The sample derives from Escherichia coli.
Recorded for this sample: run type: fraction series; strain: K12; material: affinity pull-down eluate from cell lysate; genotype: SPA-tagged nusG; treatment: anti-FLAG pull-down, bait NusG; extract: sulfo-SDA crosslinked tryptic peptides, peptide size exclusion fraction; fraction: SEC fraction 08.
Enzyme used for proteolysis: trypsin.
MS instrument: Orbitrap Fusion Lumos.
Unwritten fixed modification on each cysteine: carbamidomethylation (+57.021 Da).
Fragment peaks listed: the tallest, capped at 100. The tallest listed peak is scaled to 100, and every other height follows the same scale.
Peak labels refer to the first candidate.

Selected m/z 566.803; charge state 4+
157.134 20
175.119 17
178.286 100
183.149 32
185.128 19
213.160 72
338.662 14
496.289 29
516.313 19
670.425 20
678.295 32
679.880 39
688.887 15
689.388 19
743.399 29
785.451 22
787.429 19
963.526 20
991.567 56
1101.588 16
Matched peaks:
ion	m/z
y1	175.119
y6	670.425
y9	991.567
y9 2+	496.289
y13 2+	688.887
b2	185.128
b6	678.295
y13-H2O 2+	679.880
a2	157.134
VI internal	213.160
y13 2+ M+1	689.388
Suggested sequence: LAVCSM[+15.9949]PIGQSLPSHSVIVPR (strong, 90%)
Modified residues: oxidation on M6
Formula: C98H166N28O29S2
Intensity explained: 56%
Bonds covered: 6 of 20
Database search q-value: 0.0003
Taxon: Escherichia coli
Measured neutral mass: 2263.183 Da
Order not shown by the fragments: L1-A2, V3-M6, P7-I8, G9-L12, P13-H15, S16-P20